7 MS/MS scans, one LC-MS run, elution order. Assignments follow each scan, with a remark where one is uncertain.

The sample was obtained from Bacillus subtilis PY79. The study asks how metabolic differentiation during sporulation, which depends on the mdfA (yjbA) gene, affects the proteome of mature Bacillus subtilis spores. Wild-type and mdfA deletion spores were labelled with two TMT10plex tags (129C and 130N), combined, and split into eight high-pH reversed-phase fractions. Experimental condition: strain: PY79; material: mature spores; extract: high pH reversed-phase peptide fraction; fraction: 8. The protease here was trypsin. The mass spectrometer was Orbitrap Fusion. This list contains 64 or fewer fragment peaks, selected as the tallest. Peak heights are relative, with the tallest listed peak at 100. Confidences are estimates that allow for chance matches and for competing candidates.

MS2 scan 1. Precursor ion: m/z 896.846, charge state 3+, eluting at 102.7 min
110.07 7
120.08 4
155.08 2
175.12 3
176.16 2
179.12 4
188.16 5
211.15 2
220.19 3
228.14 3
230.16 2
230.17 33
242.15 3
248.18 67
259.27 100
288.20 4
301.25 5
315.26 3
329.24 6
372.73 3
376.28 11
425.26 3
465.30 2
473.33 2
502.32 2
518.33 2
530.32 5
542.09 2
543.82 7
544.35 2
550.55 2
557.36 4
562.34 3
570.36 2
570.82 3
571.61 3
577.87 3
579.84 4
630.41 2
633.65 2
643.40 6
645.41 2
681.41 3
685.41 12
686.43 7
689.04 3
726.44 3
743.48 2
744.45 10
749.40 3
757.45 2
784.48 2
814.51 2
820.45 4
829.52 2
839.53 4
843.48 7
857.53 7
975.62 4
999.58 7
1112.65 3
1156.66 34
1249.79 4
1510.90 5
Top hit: [+229.1629]-ATQITLNNALQLIGVSAPEK[+229.1629]M[+15.9949] via the M+2 peak
Assignment confidence: 65%
Close rivals: [+229.1629]-ATQITLNNALQLIGVSAP[+15.9949]EK[+229.1629]M via the M+2 peak (confidence 20%)
The site of the modification is ambiguous.
Species: Bacillus subtilis
Interpreted peaks, taking the likeliest candidate:
110.07 7 n/a
120.08 4 n/a
155.08 2 n/a
175.12 3 n/a
176.16 2 n/a
179.12 4 n/a
188.16 5 n/a
211.15 2 n/a
220.19 3 n/a
228.14 3 n/a
230.16 2 n/a
230.17 33 cleaved tag
242.15 3 n/a
248.18 67 n/a
259.27 100 n/a
288.20 4 n/a
301.25 5 n/a
315.26 3 n/a
329.24 6 n/a
372.73 3 n/a
376.28 11 n/a
425.26 3 n/a
465.30 2 n/a
473.33 2 n/a
502.32 2 a3+
518.33 2 n/a
530.32 5 b3+
542.09 2 n/a
543.82 7 n/a
544.35 2 n/a
550.55 2 n/a
557.36 4 n/a
562.34 3 n/a
570.36 2 n/a
570.82 3 n/a
571.61 3 n/a
577.87 3 n/a
579.84 4 y9-H2O++
630.41 2 n/a
633.65 2 n/a
643.40 6 b4+
645.41 2 n/a
681.41 3 n/a
685.41 12 y4-CH4SO+
686.43 7 n/a
689.04 3 n/a
726.44 3 b5-H2O+
743.48 2 n/a
744.45 10 b5+
749.40 3 y4+
757.45 2 n/a
784.48 2 n/a
814.51 2 n/a
820.45 4 y5+
829.52 2 n/a
839.53 4 b6-H2O+
843.48 7 y6-CH4SO+
857.53 7 b6+
975.62 4 n/a
999.58 7 y8-CH4SO+
1112.65 3 y9-CH4SO+
1156.66 34 b9+
1249.79 4 n/a
1510.90 5 b12+

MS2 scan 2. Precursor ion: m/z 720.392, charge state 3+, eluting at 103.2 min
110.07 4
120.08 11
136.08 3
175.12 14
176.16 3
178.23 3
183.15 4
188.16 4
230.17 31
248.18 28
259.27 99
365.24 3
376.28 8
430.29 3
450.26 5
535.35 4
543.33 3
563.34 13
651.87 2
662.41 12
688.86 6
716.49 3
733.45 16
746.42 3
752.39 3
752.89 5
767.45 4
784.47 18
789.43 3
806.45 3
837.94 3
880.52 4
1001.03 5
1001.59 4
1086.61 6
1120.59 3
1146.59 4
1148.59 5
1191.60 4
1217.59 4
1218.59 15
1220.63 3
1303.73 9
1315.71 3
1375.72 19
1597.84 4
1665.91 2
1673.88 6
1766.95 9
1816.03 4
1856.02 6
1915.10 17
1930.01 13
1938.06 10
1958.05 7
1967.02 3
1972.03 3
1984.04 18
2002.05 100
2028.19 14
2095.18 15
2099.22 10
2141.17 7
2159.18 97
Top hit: [+229.1629]-YGLVAFASSLDQIGPITR and a sodium ion in place of a proton (+21.982 Da), position not fixed by the fragments
Assignment confidence: 90%
Close rivals: none in contention
Species: Bacillus subtilis
Interpreted peaks:
110.07 4 n/a
120.08 11 Imm-F
136.08 3 Imm-Y
175.12 14 y1+
176.16 3 n/a
178.23 3 n/a
183.15 4 n/a
188.16 4 n/a
230.17 31 cleaved tag
248.18 28 n/a
259.27 99 n/a
365.24 3 a1+
376.28 8 n/a
430.29 3 n/a
450.26 5 b2+
535.35 4 a3+
543.33 3 y5+
563.34 13 b3+
651.87 2 n/a
662.41 12 b4+
688.86 6 n/a
716.49 3 n/a
733.45 16 b5+
746.42 3 n/a
752.39 3 n/a
752.89 5 n/a
767.45 4 y7-NH3+
784.47 18 y7+
789.43 3 n/a
806.45 3 n/a
837.94 3 n/a
880.52 4 b6+
1001.03 5 n/a
1001.59 4 n/a
1086.61 6 n/a
1120.59 3 n/a
1146.59 4 n/a
1148.59 5 n/a
1191.60 4 y11-NH3+
1217.59 4 n/a
1218.59 15 n/a
1220.63 3 n/a
1303.73 9 n/a
1315.71 3 n/a
1375.72 19 b11+
1597.84 4 n/a
1665.91 2 n/a
1673.88 6 b14+
1766.95 9 y17+
1816.03 4 n/a
1856.02 6 n/a
1915.10 17 n/a
1930.01 13 n/a
1938.06 10 n/a
1958.05 7 n/a
1967.02 3 n/a
1972.03 3 n/a
1984.04 18 n/a
2002.05 100 n/a
2028.19 14 n/a
2095.18 15 n/a
2099.22 10 n/a
2141.17 7 n/a
2159.18 97 parent+

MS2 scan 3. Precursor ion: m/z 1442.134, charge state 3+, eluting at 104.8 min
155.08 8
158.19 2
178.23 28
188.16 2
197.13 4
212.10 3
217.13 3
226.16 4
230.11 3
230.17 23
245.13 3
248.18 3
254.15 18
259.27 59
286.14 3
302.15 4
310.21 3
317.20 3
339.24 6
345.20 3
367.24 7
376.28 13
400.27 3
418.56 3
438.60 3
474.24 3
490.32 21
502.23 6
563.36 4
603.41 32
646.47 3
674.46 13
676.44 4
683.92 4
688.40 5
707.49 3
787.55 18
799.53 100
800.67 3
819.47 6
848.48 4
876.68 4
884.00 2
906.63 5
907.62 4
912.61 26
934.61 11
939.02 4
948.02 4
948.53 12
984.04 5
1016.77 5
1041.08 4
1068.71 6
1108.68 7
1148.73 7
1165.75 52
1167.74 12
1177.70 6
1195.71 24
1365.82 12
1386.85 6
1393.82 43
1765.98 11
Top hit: [+229.1629]-SK[+229.1629]IFSSSPTPFGAEANTQTSVIDLGYPGVLPVLNK[+229.1629] via the M+2 peak
Assignment confidence: 75%
Close rivals: [+229.1629]-SK[+229.1629]IFSSSPTPFGAEAN[+0.9840]TQTSVIDLGYPGVLPVLNK[+229.1629] via the M+1 peak (confidence 15%); [+229.1629]-SK[+229.1629]IFSSSPTPFGAEANTQ[+0.9840]TSVIDLGYPGVLPVLNK[+229.1629] via the M+1 peak (confidence 5%)
Either deamidation, or the instrument picked a heavier isotope.
Species: Bacillus subtilis
Interpreted peaks, taking the likeliest candidate:
155.08 8 PG internal
158.19 2 n/a
178.23 28 n/a
188.16 2 n/a
197.13 4 PV internal
212.10 3 TQ-H2O internal
217.13 3 PF-CO internal
226.16 4 n/a
230.11 3 TQ internal
230.17 23 cleaved tag
245.13 3 PF internal
248.18 3 n/a
254.15 18 PGV internal
259.27 59 n/a
286.14 3 SPT internal
302.15 4 PFG internal
310.21 3 VLP internal
317.20 3 b1+
339.24 6 n/a
345.20 3 n/a
367.24 7 PGVL internal
376.28 13 y1+
400.27 3 y5++
418.56 3 n/a
438.60 3 n/a
474.24 3 n/a
490.32 21 y2+
502.23 6 PFGAE internal
563.36 4 PGVLPV internal
603.41 32 y3+
646.47 3 a2+
674.46 13 b2+
676.44 4 n/a
683.92 4 n/a
688.40 5 b9-H2O++
707.49 3 n/a
787.55 18 b3+
799.53 100 y5+
800.67 3 n/a
819.47 6 b11++
848.48 4 n/a
876.68 4 n/a
884.00 2 n/a
906.63 5 n/a
907.62 4 n/a
912.61 26 y6+
934.61 11 b4+
939.02 4 b14-H2O++
948.02 4 b14++
948.53 12 b14++ isotope
984.04 5 n/a
1016.77 5 n/a
1041.08 4 n/a
1068.71 6 y8+
1108.68 7 b6+
1148.73 7 y9-NH3+
1165.75 52 y9+
1167.74 12 n/a
1177.70 6 b7-H2O+
1195.71 24 b7+
1365.82 12 a9+
1386.85 6 n/a
1393.82 43 b9+
1765.98 11 b13+

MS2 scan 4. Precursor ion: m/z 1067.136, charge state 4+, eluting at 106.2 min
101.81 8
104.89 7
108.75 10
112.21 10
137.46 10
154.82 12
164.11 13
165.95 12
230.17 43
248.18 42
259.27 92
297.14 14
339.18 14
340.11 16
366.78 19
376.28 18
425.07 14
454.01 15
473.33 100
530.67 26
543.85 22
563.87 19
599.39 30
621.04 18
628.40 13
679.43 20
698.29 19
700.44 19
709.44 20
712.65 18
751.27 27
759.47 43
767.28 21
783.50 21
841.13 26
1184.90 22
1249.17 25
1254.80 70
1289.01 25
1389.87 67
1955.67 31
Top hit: [+229.1629]-K[+229.1629]LALQNAGYVINAIQVGGYK[+229.1629]PSTVIDFEIPK[+229.1629] via the M+2 peak
Assignment confidence: 55%
Close rivals: none in contention
Interpreted peaks:
101.81 8 n/a
104.89 7 n/a
108.75 10 n/a
112.21 10 n/a
137.46 10 n/a
154.82 12 n/a
164.11 13 n/a
165.95 12 n/a
230.17 43 cleaved tag
248.18 42 n/a
259.27 92 n/a
297.14 14 n/a
339.18 14 n/a
340.11 16 n/a
366.78 19 n/a
376.28 18 y1+
425.07 14 n/a
454.01 15 n/a
473.33 100 y2+
530.67 26 n/a
543.85 22 n/a
563.87 19 b6++
599.39 30 b7++
621.04 18 n/a
628.40 13 n/a
679.43 20 n/a
698.29 19 n/a
700.44 19 n/a
709.44 20 b9++
712.65 18 n/a
751.27 27 n/a
759.47 43 n/a
767.28 21 n/a
783.50 21 n/a
841.13 26 n/a
1184.90 22 n/a
1249.17 25 n/a
1254.80 70 b8+
1289.01 25 n/a
1389.87 67 n/a
1955.67 31 n/a

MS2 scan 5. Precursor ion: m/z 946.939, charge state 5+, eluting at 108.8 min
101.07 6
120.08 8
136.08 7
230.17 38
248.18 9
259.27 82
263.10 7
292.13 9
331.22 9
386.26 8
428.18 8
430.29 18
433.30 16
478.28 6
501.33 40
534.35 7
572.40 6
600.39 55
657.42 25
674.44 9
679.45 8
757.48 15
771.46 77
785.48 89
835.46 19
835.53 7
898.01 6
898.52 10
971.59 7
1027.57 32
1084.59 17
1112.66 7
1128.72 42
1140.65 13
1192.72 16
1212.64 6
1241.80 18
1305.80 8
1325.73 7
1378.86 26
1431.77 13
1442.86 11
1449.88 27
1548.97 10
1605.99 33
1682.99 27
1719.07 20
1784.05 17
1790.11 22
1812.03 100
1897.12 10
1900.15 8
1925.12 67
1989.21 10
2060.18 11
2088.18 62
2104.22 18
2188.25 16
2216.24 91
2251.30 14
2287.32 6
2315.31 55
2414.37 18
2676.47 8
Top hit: [+229.1629]-TVAVGQPSDQLK[+229.1629]EIYQVVFDAQALGVAHIK[+229.1629]PGM[+15.9949]TGK[+229.1629] via the M+2 peak
Assignment confidence: 65%
Close rivals: [+229.1629]-TVAVGQPSDQLK[+229.1629]EIYQVVFDAQALGVAHIK[+229.1629]P[+15.9949]GMTGK[+229.1629] via the M+2 peak (confidence 30%)
The site of the modification is ambiguous.
Species: Bacillus subtilis
Interpreted peaks, taking the likeliest candidate:
101.07 6 Imm-Q
120.08 8 Imm-F
136.08 7 Imm-Y
230.17 38 cleaved tag
248.18 9 n/a
259.27 82 n/a
263.10 7 FD internal
292.13 9 YQ internal
331.22 9 b1+
386.26 8 n/a
428.18 8 QPSD internal
430.29 18 b2+
433.30 16 y2+
478.28 6 n/a
501.33 40 b3+
534.35 7 y3+
572.40 6 a4+
600.39 55 b4+
657.42 25 b5+
674.44 9 n/a
679.45 8 AHIK[+229.1629] internal
757.48 15 a6+
771.46 77 y6-CH4SO+
785.48 89 b6+
835.46 19 y6+
835.53 7 n/a
898.01 6 b13-NH3++
898.52 10 PSDQLK[+229.1629] internal
971.59 7 n/a
1027.57 32 n/a
1084.59 17 b9+
1112.66 7 n/a
1128.72 42 y7-CH4SO+
1140.65 13 n/a
1192.72 16 y7+
1212.64 6 b10+
1241.80 18 y8-CH4SO+
1305.80 8 y8+
1325.73 7 b11+
1378.86 26 y9-CH4SO+
1431.77 13 n/a
1442.86 11 y9+
1449.88 27 n/a
1548.97 10 y11-CH4SO+
1605.99 33 y12-CH4SO+
1682.99 27 b12+
1719.07 20 y13-CH4SO+
1784.05 17 a13+
1790.11 22 y14-CH4SO+
1812.03 100 b13+
1897.12 10 a14+
1900.15 8 n/a
1925.12 67 b14+
1989.21 10 y16-CH4SO+
2060.18 11 a15+
2088.18 62 b15+
2104.22 18 n/a
2188.25 16 a16+
2216.24 91 b16+
2251.30 14 y18-CH4SO+
2287.32 6 a17+
2315.31 55 b17+
2414.37 18 b18+
2676.47 8 b20+

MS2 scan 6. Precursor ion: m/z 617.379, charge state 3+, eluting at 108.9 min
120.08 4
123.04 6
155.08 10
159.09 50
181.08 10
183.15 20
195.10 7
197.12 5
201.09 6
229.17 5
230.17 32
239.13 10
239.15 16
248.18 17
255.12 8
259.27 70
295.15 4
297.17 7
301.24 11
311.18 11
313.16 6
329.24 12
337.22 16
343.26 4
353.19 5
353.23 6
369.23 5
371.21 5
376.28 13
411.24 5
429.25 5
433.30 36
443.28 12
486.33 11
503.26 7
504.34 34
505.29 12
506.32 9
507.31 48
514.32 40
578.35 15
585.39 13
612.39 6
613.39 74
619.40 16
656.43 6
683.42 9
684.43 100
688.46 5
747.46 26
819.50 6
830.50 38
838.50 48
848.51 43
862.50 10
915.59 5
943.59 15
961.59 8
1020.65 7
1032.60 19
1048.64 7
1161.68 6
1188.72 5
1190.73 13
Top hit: [+229.1629]-LYLQTIAEAIAGK[+229.1629] via the M+1 peak
Assignment confidence: 99%
Close rivals: none in contention
Calculated mass: 1848.1126 Da | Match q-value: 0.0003 | Species: Bacillus subtilis
Interpreted peaks:
120.08 4 n/a
123.04 6 n/a
155.08 10 n/a
159.09 50 n/a
181.08 10 n/a
183.15 20 n/a
195.10 7 n/a
197.12 5 n/a
201.09 6 n/a
229.17 5 n/a
230.17 32 cleaved tag
239.13 10 n/a
239.15 16 n/a
248.18 17 n/a
255.12 8 n/a
259.27 70 n/a
295.15 4 n/a
297.17 7 n/a
301.24 11 n/a
311.18 11 n/a
313.16 6 n/a
329.24 12 n/a
337.22 16 n/a
343.26 4 b1+
353.19 5 n/a
353.23 6 n/a
369.23 5 n/a
371.21 5 n/a
376.28 13 y1+
411.24 5 n/a
429.25 5 n/a
433.30 36 y2+
443.28 12 n/a
486.33 11 y3-H2O+
503.26 7 n/a
504.34 34 y3+
505.29 12 n/a
506.32 9 b2+
507.31 48 n/a
514.32 40 n/a
578.35 15 n/a
585.39 13 n/a
612.39 6 n/a
613.39 74 n/a
619.40 16 b3+
656.43 6 n/a
683.42 9 n/a
684.43 100 n/a
688.46 5 y5+
747.46 26 b4+
819.50 6 n/a
830.50 38 b5-H2O+
838.50 48 n/a
848.51 43 b5+
862.50 10 n/a
915.59 5 n/a
943.59 15 b6-H2O+
961.59 8 b6+
1020.65 7 n/a
1032.60 19 n/a
1048.64 7 n/a
1161.68 6 b8+
1188.72 5 n/a
1190.73 13 n/a

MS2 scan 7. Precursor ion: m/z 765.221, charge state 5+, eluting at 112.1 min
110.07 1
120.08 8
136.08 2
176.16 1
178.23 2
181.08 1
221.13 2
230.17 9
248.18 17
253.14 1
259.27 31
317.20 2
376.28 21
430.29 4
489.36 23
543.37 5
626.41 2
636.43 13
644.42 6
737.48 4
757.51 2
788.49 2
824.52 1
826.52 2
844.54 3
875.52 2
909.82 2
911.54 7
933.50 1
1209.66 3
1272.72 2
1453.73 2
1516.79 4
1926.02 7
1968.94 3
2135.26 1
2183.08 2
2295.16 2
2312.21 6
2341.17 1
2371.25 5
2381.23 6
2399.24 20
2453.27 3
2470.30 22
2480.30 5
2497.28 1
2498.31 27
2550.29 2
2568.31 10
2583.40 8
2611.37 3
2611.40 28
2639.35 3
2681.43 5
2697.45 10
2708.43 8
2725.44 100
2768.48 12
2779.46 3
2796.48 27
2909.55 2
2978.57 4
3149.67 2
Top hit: [+229.1629]-SLLTLSYSDEDK[+229.1629]DRTESVLNAISSTFLK[+229.1629] via the M+2 peak
Assignment confidence: 80%
Close rivals: [+229.1629]-SLLTLSYSDEDK[+229.1629]DRTESVLN[+0.9840]AISSTFLK[+229.1629] via the M+1 peak (confidence 15%)
Either deamidation, or the instrument picked a heavier isotope.
Species: Bacillus subtilis
Interpreted peaks, taking the likeliest candidate:
110.07 1 n/a
120.08 8 Imm-F
136.08 2 Imm-Y
176.16 1 n/a
178.23 2 n/a
181.08 1 n/a
221.13 2 n/a
230.17 9 cleaved tag
248.18 17 n/a
253.14 1 n/a
259.27 31 n/a
317.20 2 b1+
376.28 21 y1+
430.29 4 b2+
489.36 23 y2+
543.37 5 b3+
626.41 2 b4-H2O+
636.43 13 y3+
644.42 6 b4+
737.48 4 y4+
757.51 2 b5+
788.49 2 n/a
824.52 1 y5+
826.52 2 b6-H2O+
844.54 3 b6+
875.52 2 n/a
909.82 2 n/a
911.54 7 y6+
933.50 1 n/a
1209.66 3 b9+
1272.72 2 n/a
1453.73 2 b11+
1516.79 4 n/a
1926.02 7 b13+
1968.94 3 n/a
2135.26 1 n/a
2183.08 2 n/a
2295.16 2 n/a
2312.21 6 b16+
2341.17 1 n/a
2371.25 5 a17+
2381.23 6 b17-H2O+
2399.24 20 b17+
2453.27 3 n/a
2470.30 22 a18+
2480.30 5 b18-H2O+
2497.28 1 n/a
2498.31 27 b18+
2550.29 2 n/a
2568.31 10 n/a
2583.40 8 a19+
2611.37 3 n/a
2611.40 28 b19+
2639.35 3 n/a
2681.43 5 n/a
2697.45 10 a20+
2708.43 8 b20-NH3+
2725.44 100 b20+
2768.48 12 a21+
2779.46 3 b21-NH3+
2796.48 27 b21+
2909.55 2 b22+
2978.57 4 b23-H2O+
3149.67 2 n/a